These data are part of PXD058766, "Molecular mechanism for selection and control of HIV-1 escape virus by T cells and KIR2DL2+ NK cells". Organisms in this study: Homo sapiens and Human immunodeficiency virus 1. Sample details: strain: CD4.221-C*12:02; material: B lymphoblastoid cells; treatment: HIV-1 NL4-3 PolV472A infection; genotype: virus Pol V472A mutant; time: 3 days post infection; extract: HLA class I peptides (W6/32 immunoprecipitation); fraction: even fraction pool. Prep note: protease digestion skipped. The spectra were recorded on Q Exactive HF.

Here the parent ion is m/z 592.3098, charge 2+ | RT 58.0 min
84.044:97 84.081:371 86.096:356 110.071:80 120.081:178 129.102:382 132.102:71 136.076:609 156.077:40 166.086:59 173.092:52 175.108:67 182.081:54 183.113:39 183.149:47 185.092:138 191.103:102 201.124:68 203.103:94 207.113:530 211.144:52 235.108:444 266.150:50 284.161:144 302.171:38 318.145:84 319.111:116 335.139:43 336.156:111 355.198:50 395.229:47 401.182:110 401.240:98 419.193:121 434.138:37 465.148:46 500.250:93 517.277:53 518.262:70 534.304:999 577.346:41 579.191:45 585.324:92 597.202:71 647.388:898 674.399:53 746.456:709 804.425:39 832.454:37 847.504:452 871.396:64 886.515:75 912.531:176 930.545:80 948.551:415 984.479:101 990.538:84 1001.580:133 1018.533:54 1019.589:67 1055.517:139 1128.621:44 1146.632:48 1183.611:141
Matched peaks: 166.09 -> y1 | 871.40 -> y6 | 984.48 -> y7 | 1055.52 -> y8 | 832.45 -> b7 | 1018.53 -> b8 | 183.11 -> b2-NH3 | 990.54 -> a8 | 1183.61 -> precursor | 84.08 -> imm K-NH3 | 86.10 -> imm L/I | 120.08 -> imm F
Interpretation: KAIMRTMWF (0.90)
Elemental formula: C55H86N14O11S2 | Error: +0.7 ppm | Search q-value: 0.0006
Probably mixed in: YATTVIPRVY (2+, m/z 591.83): 182.08 -> y1 | 235.11 -> b2 | 336.16 -> b3 | 534.30 -> y4 | 647.39 -> y5 | 746.46 -> y6 | 847.50 -> y7 | 948.55 -> y8 | 1001.58 -> b9 | 1019.59 -> y9